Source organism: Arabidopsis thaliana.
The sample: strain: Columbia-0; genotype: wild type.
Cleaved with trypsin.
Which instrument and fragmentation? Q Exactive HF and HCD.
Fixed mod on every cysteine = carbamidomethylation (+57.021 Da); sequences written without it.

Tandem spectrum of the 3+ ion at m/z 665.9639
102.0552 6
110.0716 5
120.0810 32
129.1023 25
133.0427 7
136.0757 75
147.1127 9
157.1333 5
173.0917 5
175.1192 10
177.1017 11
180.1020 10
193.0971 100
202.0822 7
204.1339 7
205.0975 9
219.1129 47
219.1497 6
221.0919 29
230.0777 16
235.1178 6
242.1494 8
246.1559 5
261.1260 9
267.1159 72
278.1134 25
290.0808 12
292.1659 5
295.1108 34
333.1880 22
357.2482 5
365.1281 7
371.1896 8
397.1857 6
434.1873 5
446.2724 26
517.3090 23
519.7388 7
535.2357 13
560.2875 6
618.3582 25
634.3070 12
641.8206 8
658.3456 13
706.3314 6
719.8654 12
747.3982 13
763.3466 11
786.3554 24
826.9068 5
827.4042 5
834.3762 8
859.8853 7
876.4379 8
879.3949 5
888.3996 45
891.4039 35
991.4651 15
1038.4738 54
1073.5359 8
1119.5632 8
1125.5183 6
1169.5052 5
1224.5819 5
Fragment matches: 175.1192 = y1, 246.1559 = y2, 333.1880 = y3, 446.2724 = y4, 517.3090 = y5, 618.3582 = y6, 747.3982 = y7, 876.4379 = y8, 991.4651 = y9, 1119.5632 = y10, 560.2875 = y10^2, 641.8206 = y11^2, 706.3314 = y12^2, 786.3554 = y13^2, 859.8853 = y14^2, 888.3996 = y15^2, 221.0919 = b2, 278.1134 = b3, 879.3949 = y15-18^2, 193.0971 = a2, 173.0917 = TA internal, 177.1017 = GF-28 internal, 205.0975 = GF internal, 290.0808 = CE internal, 292.1659 = YK internal, 365.1281 = GFC internal, 102.0552 = E immonium, 120.0810 = F immonium, 133.0427 = C(cam) immonium, 136.0757 = Y immonium
Leading candidate: GYGFCEYKDEETALSAR
P(correct): 0.99
Modified residues: only the fixed ones | Calculated mass: 1994.8680 Da | Explained intensity: 54% | Bonds covered: 15 of 16 | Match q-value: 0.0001
Probably co-isolated: YMFGAEVTDDGK, 2+, precursor 666.79. Ions: 147.1127 = y1, 204.1339 = y2, 295.1108 = b2, 434.1873 = y4, 535.2357 = y5, 634.3070 = y6, 763.3466 = y7, 891.4039 = y9, 1038.4738 = y10